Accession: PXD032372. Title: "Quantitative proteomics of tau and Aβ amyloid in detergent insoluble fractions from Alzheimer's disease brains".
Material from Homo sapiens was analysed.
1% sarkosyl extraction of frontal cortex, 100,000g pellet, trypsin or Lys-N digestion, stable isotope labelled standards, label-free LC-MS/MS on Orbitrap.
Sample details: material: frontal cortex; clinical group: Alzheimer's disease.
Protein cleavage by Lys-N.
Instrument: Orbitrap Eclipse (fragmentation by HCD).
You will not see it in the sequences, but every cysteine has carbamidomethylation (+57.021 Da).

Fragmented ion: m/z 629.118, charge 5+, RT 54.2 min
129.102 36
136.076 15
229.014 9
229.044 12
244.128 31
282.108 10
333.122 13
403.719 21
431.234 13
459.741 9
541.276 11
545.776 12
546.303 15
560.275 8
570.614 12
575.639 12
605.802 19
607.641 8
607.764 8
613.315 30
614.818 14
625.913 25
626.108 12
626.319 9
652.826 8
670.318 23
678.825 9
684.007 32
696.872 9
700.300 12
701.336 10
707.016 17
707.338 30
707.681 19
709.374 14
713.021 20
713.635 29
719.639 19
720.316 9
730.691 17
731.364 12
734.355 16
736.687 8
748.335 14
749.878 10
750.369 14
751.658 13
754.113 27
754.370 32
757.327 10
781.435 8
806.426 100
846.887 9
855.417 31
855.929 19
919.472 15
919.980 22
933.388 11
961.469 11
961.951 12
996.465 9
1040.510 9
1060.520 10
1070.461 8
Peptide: KPNAAIRDCDRAIEINPDSAQPYKWRG
Confidence: 60%
Fragment ions: y_5 = 709.374, y_6 = 806.426, y_6(2+) = 403.719, y_11(2+) = 652.826, b_16(2+) = 919.472, b_16(3+) = 613.315, b_18(3+) = 684.007, b_19(3+) = 713.021, b_20(3+) = 736.687, y_12-NH3(2+) = 701.336, b_19-NH3(2+) = 1060.520, imm. Y = 136.076, b_16(2+) M+1 = 919.980